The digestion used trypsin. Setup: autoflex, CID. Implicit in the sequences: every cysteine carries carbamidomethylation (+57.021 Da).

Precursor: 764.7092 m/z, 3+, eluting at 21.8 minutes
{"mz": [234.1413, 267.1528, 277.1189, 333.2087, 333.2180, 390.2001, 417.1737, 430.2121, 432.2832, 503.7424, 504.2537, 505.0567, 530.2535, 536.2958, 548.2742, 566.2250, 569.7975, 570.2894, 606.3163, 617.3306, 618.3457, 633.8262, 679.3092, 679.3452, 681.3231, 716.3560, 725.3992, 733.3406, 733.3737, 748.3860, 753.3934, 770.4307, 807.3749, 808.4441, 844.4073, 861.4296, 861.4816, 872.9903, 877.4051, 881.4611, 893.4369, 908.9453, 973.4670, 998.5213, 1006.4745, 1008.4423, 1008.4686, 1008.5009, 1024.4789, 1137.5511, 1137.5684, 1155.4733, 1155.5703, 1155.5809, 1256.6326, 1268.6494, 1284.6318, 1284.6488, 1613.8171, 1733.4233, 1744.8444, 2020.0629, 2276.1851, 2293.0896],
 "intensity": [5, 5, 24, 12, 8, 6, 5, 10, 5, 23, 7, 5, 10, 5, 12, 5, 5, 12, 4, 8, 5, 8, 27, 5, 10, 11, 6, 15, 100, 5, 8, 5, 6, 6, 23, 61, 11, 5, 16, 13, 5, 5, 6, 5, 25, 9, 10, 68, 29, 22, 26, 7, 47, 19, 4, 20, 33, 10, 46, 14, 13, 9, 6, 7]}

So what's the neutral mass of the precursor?
Mass (neutral) 2291.106 Da, computed as (m/z − 1.00728) × 3.

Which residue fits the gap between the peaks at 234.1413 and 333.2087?
Difference 99.0674, in line with valine (V) (residue mass 99.0684).

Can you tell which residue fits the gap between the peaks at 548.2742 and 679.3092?
Gap of 131.0350 observed, consistent with residue mass 131.0405 for methionine (M).

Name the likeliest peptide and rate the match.
FEISAMPTFLFFQN(+0.98)GEVVSK [0.99]

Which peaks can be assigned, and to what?
234.1413 (y2), 277.1189 (b2), 333.2087 (y3), 390.2001 (b3), 432.2832 (y4), 530.2535 (b5-H2O), 548.2742 (b5), 618.3457 (y6), 679.3092 (b6), 716.3560 (y7-NH3), 733.3737 (y7), 753.3934 (int PTFLFF), 844.4073 (y8-NH3), 861.4296 (y8), 877.4051 (b8), 1006.4745 (b9-H2O), 1008.5009 (y9), 1024.4789 (b9), 1137.5511 (y10-H2O), 1137.5684 (b10), 1155.5703 (y10), 1256.6326 (a11), 1268.6494 (y11), 1284.6318 (b11), 1613.8171 (y14), 1744.8444 (y15)

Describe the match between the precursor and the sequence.
Calculation gives m/z 764.7134, hence an error of -5.5 ppm.